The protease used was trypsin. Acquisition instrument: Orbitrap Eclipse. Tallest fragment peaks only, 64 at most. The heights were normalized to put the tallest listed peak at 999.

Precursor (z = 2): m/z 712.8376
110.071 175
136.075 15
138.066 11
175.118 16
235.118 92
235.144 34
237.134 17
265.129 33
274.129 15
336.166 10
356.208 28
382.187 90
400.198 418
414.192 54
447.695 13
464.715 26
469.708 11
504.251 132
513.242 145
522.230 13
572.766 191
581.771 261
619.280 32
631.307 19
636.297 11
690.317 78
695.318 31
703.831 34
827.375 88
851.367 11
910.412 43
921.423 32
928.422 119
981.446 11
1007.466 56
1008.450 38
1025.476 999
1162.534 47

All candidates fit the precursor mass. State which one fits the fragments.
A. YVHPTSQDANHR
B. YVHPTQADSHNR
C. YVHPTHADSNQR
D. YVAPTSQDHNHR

C. Matching b and y ions: 11 for A, 11 for B, 16 for C and 4 for D.

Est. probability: 99%
Identified fragments:
- 110.071: Imm-H
- 136.075: Imm-Y
- 175.118: y1
- 235.118: HP internal
- 235.144: a2
- 237.134: VH internal
- 336.166: HPT internal
- 382.187: b3-H2O
- 400.198: b3
- 414.192: y7++
- 464.715: y8++
- 504.251: y4
- 513.242: y9++
- 522.230: PTHAD internal
- 572.766: y10-H2O++
- 581.771: y10++
- 619.280: y5
- 631.307: y11++
- 690.317: y6
- 703.831: precursor-H2O++
- 827.375: y7
- 910.412: y8-H2O
- 921.423: b8
- 928.422: y8
- 1007.466: y9-H2O
- 1008.450: b9
- 1025.476: y9
- 1162.534: y10